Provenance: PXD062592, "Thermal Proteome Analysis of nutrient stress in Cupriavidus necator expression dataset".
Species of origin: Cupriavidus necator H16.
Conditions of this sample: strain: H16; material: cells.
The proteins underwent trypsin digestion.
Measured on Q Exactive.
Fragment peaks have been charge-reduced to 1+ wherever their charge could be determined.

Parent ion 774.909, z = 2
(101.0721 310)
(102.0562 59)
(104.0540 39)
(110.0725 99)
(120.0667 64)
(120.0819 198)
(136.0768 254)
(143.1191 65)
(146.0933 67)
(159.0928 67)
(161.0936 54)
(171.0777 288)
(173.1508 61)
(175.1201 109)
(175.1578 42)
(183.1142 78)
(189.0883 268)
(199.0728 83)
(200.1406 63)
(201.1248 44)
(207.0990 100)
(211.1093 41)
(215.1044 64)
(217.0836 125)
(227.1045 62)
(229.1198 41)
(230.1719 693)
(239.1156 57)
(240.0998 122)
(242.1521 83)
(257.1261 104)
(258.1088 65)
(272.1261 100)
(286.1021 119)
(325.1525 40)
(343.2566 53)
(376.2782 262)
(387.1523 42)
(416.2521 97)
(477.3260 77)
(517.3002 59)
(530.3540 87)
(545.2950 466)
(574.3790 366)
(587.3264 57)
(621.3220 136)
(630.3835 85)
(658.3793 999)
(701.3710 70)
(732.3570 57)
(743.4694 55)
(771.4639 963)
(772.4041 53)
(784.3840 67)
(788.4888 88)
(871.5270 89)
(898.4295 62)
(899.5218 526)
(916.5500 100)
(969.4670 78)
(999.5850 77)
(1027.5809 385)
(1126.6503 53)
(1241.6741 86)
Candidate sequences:
* [TMT6plex]-WELLQQVDTST [0.99]
Elemental formula: C66[13C]4H110N15[15N]O23
Monoisotopic mass: 1547.8034 Da
Matched intensity: 61%
Protein: Keratin, type II cytoskeletal 1 (KRT1, P04264)
Residues: 212-222
Taxon: Homo sapiens
Order not fixed by the main ion series: none
Annotated peaks: 658.3793 b3 | 771.4639 b4 | 230.1719 tag ion | 899.5218 b5 | 545.2950 b2 | 1027.5809 b6 | 101.0721 imm Q | 189.0883 y2-H2O | 217.0836 internal DT | 257.1261 internal QQ | 207.0990 y2 | 416.2521 b1 | 871.5270 a5 | 1241.6741 b8 | 630.3835 a3 | 242.1521 internal LQ | 199.0728 internal DT-H2O | 999.5850 a6 | 159.0928 imm W | 215.1044 internal VD | 120.0667 y1 | 517.3002 a2 | 102.0562 y1-H2O | 743.4694 a4 | 1126.6503 b7